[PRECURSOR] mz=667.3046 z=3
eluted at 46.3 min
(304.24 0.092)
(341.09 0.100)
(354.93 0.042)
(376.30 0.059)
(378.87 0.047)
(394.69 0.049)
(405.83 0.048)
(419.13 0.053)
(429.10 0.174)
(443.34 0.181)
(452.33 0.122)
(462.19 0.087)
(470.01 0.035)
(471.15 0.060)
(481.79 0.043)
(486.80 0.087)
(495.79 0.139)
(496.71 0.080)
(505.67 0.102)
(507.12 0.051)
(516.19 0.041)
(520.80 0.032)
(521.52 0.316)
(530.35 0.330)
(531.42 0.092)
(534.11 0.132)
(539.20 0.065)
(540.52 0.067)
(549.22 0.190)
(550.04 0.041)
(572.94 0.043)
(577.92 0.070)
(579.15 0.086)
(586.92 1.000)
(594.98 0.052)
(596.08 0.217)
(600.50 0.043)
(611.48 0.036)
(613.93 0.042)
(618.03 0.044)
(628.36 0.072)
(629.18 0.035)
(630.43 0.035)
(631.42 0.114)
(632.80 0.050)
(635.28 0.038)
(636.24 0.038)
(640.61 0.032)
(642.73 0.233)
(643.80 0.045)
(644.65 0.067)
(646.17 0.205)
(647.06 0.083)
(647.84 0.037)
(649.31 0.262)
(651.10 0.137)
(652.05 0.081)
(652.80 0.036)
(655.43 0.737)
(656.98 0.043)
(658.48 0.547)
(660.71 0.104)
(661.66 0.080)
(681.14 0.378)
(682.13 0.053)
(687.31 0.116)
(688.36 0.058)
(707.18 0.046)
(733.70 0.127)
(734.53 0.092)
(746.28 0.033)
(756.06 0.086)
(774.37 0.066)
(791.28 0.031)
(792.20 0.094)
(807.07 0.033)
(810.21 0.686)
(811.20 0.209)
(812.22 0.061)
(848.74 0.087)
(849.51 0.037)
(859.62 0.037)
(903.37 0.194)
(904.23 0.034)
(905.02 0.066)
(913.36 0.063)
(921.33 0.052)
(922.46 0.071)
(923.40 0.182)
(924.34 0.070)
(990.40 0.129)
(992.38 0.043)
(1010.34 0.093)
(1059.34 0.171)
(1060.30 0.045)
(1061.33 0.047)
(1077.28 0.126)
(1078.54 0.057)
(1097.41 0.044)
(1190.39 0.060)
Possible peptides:
1. [+229.1629]-QLSESESSLEM[+15.9949]DDER | very high
Modified residues: a TMT 6/10/11-plex tag on the N-terminus and oxidation on M11; Calculated monoisotopic mass: 1998.8891 Da; Precursor error: +1.4 ppm; Explained intensity: 46%; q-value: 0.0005
Fragment annotation: 419.13 y3, 534.11 y4, 681.14 y5, 341.09 y5^2+, 810.21 y6, 923.40 y7, 462.19 y7^2+, 1010.34 y8, 505.67 y8^2+, 1097.41 y9, 549.22 y9^2+, 471.15 b2, 687.31 b4, 774.37 b5, 903.37 b6, 452.33 b6^2+, 990.40 b7, 495.79 b7^2+, 539.20 b8^2+, 660.71 b10^2+, 733.70 b11^2+, 791.28 b12^2+, 848.74 b13^2+, 913.36 b14^2+, 792.20 y6-H2O, 486.80 b7-H2O^2+, 586.92 b9-H2O^2+, 530.35 a3 or b8-H2O^2+, 682.13 y5 isotope, 688.36 b4 isotope, 811.20 y6 isotope, 904.23 b6 isotope, 924.34 y7 isotope

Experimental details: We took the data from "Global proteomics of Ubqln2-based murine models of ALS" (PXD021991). The study covers Homo sapiens and Mus musculus. The sample: material: hippocampus; tmt channels: Ubqln2 knockout and wild type littermates mixed; method: TMT10-plex SPS-MS3, Orbitrap Fusion; fraction: 4. Peptides were generated by digestion with trypsin. MS2 fragmentation method: CID. The fragment scans are low resolution (about ±0.5 m/z).